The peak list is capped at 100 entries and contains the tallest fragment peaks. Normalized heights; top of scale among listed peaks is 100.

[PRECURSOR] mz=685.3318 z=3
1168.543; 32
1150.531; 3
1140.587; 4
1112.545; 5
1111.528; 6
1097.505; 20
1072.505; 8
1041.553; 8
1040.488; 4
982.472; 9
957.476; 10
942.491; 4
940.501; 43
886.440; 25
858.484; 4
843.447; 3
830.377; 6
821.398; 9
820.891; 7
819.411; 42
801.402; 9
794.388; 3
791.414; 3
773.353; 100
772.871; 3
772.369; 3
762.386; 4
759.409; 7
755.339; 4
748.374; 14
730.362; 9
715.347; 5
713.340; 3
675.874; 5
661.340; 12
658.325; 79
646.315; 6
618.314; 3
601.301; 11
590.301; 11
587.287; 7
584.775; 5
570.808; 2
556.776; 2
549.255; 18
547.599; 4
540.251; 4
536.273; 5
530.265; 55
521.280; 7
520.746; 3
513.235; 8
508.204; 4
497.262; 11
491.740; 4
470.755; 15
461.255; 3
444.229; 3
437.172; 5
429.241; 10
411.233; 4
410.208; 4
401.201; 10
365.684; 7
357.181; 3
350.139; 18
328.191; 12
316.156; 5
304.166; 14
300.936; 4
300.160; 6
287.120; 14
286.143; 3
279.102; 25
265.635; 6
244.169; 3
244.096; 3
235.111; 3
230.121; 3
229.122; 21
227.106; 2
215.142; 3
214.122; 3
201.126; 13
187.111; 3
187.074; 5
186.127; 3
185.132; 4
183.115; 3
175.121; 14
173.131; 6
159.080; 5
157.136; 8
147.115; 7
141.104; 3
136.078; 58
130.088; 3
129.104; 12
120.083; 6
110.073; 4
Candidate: K[Carbamidomethyl]GFAEASAYDAIDGAPEER
Reliability: very weak, 20%
Other possibilities: [Carbamidomethyl]-KGFAEASAYDAIDGAPEER, very weak, 10%
Localization is not certain.
Peak annotations, assuming the first: y1 at 175.121 | y2 at 304.166 | y4 at 530.265 | y4²⁺ at 265.635 | y5 at 601.301 | y6 at 658.325 | y7 at 773.353 | y8 at 886.440 | y9 at 957.476 | y10 at 1072.505 | b4 at 461.255 | b5 at 590.301 | b6 at 661.340 | b7 at 748.374 | b8 at 819.411 | b8²⁺ at 410.208 | b9 at 982.472 | b9²⁺ at 491.740 | b10 at 1097.505 | b10²⁺ at 549.255 | b11 at 1168.543 | b11²⁺ at 584.775 | y4-NH3 at 513.235 | y7-H2O at 755.339 | b4-NH3 at 444.229 | b7-H2O at 730.362 | b7-H2O²⁺ at 365.684 | b8-H2O at 801.402 | b8-H2O²⁺ at 401.201 | b10-H2O²⁺ at 540.251 | b11-H2O at 1150.531 | a8 at 791.414 | int. AI-CO at 157.136 | int. AS at 159.080 | int. AI at 185.132 | int. DA at 187.074 | int. ID-CO at 201.126 | int. PE at 227.106 | int. ID at 229.122 | int. AY at 235.111 | int. DGA at 244.096 | int. YD at 279.102 | int. IDG at 286.143 | int. DAI at 300.160 | int. AYD at 350.139 | int. AIDG at 357.181 | int. SAYD at 437.172 | F immonium at 120.083 | Y immonium at 136.078

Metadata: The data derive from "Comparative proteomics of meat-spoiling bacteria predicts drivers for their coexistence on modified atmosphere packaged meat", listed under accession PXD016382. Sample details: material: bacterial cells; medium: meat simulation medium; time: exponential growth phase. The protease used was trypsin. Fragmentation was carried out by HCD, with Q Exactive HF-X as the instrument.